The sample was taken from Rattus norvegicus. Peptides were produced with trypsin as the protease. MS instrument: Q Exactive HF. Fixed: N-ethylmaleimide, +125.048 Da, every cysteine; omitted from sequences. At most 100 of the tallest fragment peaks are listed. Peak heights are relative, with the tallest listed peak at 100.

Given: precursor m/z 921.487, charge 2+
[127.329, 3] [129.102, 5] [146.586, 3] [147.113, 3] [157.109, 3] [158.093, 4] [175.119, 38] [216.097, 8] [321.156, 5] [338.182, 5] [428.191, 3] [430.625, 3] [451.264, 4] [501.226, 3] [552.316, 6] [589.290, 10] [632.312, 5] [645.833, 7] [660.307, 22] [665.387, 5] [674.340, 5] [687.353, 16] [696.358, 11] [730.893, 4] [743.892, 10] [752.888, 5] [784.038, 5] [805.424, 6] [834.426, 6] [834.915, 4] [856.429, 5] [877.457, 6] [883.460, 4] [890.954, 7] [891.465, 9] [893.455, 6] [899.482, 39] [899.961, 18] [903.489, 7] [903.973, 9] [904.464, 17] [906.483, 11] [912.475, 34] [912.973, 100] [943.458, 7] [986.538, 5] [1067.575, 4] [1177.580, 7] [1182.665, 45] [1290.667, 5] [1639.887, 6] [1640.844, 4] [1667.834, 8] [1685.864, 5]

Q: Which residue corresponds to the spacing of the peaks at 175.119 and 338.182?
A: Between the peaks lies a gap of 163.063, matching tyrosine (Y), for which the residue mass is 163.063.

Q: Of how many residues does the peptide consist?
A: The peptide has 16 residues.

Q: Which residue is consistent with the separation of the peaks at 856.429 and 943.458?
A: A difference of 87.029 is observed; it matches serine (S), residue mass 87.032.

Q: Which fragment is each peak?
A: 175.119 -> y1, 338.182 -> y2, 451.264 -> y3, 552.316 -> y4, 665.387 -> y5, 986.538 -> y8, 1182.665 -> y10, 216.097 -> b2, 660.307 -> b6, 856.429 -> b8, 943.458 -> b9, 1177.580 -> b11, 589.290 -> b11++, 1290.667 -> b12, 645.833 -> b12++, 696.358 -> b13++, 752.888 -> b14++, 1667.834 -> b15, 834.426 -> b15++, 157.109 -> y1-H2O, 158.093 -> y1-NH3, 321.156 -> y2-NH3, 805.424 -> y14-NH3++, 687.353 -> b13-H2O++, 743.892 -> b14-H2O++, 632.312 -> a6, 912.475 -> precursor-H2O++, 912.973 -> precursor-NH3++

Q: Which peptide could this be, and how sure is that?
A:
* NTSSNRPVSPHLTIYR [almost certain, 99%]

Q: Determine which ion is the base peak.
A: Ion precursor-NH3++ is the peak at m/z 912.973: the whole peptide after loss of ammonia.